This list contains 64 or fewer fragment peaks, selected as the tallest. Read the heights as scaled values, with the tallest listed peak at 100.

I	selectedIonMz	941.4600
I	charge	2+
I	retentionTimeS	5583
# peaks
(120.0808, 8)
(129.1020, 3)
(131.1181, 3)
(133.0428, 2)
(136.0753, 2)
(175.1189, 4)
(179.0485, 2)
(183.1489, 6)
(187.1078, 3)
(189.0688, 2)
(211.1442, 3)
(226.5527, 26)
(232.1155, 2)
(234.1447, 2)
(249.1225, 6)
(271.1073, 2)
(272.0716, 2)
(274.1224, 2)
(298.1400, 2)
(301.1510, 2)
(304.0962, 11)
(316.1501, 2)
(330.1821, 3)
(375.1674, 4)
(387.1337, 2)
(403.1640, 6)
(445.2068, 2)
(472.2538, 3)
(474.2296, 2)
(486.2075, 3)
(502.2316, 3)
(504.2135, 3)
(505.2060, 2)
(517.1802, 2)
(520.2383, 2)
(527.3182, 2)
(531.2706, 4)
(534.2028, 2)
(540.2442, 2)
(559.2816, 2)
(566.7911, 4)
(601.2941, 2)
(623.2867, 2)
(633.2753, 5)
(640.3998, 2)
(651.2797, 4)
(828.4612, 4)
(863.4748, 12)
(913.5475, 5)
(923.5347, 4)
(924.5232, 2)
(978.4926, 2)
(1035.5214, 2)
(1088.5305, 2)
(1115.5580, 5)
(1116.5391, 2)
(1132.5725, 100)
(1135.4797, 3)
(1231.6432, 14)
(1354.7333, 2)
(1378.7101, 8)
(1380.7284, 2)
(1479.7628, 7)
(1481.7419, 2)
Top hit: GMDVTFVPGDFNTLVNR
Probability correct: 99%
PTMs: none; Elemental formula: C83H128N22O26S; Calculated mass: 1880.9091 Da; Precursor mass error: -1.9 ppm; Intensity explained: 61%; Bonds covered: 10 of 16; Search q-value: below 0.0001; Specificity: one end was not made by the enzyme; Residues the ladder does not order: G1-M2, F11-N16
Annotation:
120.0808 immonium F
175.1189 y1
189.0688 b2
249.1225 int. TF
298.1400 int. DVT-H2O
304.0962 b3
316.1501 int. DVT
375.1674 a4
403.1640 b4
504.2135 b5
566.7911 y10++
623.2867 a6
633.2753 b6-H2O
651.2797 b6
863.4748 y7
978.4926 y8
1035.5214 y9
1132.5725 y10
1231.6432 y11
1378.7101 y12
1479.7628 y13

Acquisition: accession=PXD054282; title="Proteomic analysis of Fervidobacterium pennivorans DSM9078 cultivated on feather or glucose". organism=Fervidobacterium pennivorans DSM 9078. Digest: trypsin. The peptides were measured on Orbitrap Exploris 480.